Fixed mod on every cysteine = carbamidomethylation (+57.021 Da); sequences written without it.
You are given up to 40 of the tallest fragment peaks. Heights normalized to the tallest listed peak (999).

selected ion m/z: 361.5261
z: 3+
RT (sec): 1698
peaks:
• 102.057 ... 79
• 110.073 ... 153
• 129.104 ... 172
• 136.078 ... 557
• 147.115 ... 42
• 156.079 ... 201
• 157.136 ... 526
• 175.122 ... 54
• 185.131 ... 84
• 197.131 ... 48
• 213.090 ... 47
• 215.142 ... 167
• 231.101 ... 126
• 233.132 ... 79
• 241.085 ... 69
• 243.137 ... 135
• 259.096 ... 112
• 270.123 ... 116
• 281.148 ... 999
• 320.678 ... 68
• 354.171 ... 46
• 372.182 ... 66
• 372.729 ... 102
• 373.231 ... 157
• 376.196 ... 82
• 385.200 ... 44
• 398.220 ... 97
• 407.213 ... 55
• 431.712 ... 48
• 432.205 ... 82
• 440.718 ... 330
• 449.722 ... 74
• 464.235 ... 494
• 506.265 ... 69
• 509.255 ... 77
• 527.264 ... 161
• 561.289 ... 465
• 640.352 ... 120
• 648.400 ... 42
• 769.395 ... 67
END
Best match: ALEEIEKNH
Confidence: 99%
Calculated mass: 1081.5404 Da
Mass error: +14.8 ppm
Cleavages seen: 8 of 8
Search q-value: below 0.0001
Protein: DUF1093 domain-containing protein (CKN69_01785, A0A2R7ZZC0)
Residues: 110-118
Protein's organism: Carnobacterium divergens
Peak labels: 102.06 -> Imm-E | 110.07 -> Imm-H | 156.08 -> y1 | 157.14 -> a2 | 185.13 -> b2 | 215.14 -> internal-LE-CO | 231.10 -> internal-EE-CO | 241.09 -> internal-EE-H2O | 243.14 -> internal-LE | 259.10 -> internal-EE | 270.12 -> y2 | 320.68 -> y5^2 | 354.17 -> internal-LEE-H2O | 372.18 -> internal-LEE | 376.20 -> y6-H2O^2 | 385.20 -> y6^2 | 398.22 -> y3 | 440.72 -> y7-H2O^2 | 449.72 -> y7^2 | 506.27 -> y8^2 | 509.26 -> y4-H2O | 527.26 -> y4 | 640.35 -> y5 | 769.40 -> y6

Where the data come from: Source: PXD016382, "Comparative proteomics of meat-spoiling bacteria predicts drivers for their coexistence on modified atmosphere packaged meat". Recorded for this sample: material: bacterial cells; medium: meat simulation medium; time: exponential growth phase. The digestion used trypsin. Measured on Q Exactive HF-X (HCD).